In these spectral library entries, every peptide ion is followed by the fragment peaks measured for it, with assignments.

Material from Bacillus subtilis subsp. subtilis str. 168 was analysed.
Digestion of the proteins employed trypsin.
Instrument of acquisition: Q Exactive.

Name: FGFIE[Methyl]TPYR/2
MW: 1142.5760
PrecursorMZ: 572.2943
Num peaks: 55
101.071 4
103.055 5
116.071 2
120.081 100 Imm-F
129.102 3
136.076 2 Imm-Y
145.097 4
147.977 1
170.092 4
171.076 3
173.092 5
173.129 11
175.119 9 y1
177.102 4 a2
185.128 2
187.145 2
188.103 2
198.088 5
201.124 4
205.097 7 b2
210.381 7
210.406 2
213.033 8
215.138 2
216.098 2
233.165 9
235.119 2
245.077 3
289.533 3
307.143 2
318.179 2 internal GFI
352.164 7 b3
395.190 2
413.200 2
418.208 4 y3-NH3
435.234 5 y3
441.216 2
448.233 3
486.302 17
492.248 3
529.193 2
536.280 6 y4
585.357 5
600.394 5
679.343 24 y5
713.476 2
792.436 11 y6
813.521 3
814.516 4
927.600 4
939.496 2 y7
996.513 8 y8
1051.492 2
1051.932 2
1069.625 2
Conf.: probable